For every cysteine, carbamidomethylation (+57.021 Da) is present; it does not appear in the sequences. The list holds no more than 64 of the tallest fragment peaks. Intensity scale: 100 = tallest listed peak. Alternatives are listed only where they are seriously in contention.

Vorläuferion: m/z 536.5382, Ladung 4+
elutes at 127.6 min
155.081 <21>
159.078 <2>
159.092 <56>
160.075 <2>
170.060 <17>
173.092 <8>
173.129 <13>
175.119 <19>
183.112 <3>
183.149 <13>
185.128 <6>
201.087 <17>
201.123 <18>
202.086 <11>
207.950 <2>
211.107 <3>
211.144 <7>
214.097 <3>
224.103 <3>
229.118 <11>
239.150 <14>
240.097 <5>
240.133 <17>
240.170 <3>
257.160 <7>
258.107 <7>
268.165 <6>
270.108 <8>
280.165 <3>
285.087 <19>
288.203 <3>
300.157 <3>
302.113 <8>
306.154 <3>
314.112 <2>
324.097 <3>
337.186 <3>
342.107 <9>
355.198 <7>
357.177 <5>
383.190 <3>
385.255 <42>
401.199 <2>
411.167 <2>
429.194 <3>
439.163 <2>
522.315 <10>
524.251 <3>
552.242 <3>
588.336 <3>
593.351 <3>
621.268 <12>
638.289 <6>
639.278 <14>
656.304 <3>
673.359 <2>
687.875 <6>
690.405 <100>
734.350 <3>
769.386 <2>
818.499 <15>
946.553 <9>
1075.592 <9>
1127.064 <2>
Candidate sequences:
- WDGPLSLAEVEQKPAHPLR	0.99
Modified residues: none | Monoisotopic mass: 2142.1222 Da | Cleavages seen: 12 of 18 | Observed mass: 2142.124 Da | Stretches of unproven order: W1-D2, G3-S6, A8-V10
Peaks accounted for:
y1: 175.119
y2: 288.203
y3: 385.255
y4: 522.315
y5: 593.351
y6: 690.405
y7: 818.499
y8: 946.553
y9: 1075.592
y12++: 687.875
b2: 302.113
b6: 656.304
b7: 769.386
b6-H2O: 638.289
GP internal: 155.081
AE-CO internal: 173.092
LS-CO internal: 173.129
LS-H2O internal: 183.112
PL-CO internal: 183.149
LA internal: 185.128
AE internal: 201.087
LS internal: 201.123
EV-H2O internal: 211.107
PL internal: 211.144
EV internal: 229.118
EQ-H2O internal: 240.097
QK internal: 257.160
EQ internal: 258.107
GPL internal: 268.165
DGP internal: 270.108
AEV internal: 300.157
PAH internal: 306.154
GPLS internal: 355.198
VEQ internal: 357.177
DGPL internal: 383.190
SLAE internal: 401.199
AEVE internal: 429.194
Imm-W: 159.092

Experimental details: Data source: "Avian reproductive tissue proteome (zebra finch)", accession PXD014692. Sample: Taeniopygia guttata. Conditions of this sample: run type: fraction series; extract: RIPA buffer protein extract, SDS-PAGE in-gel tryptic digest. The proteins were cleaved with trypsin. MS instrument: Q Exactive | fragmentation: HCD.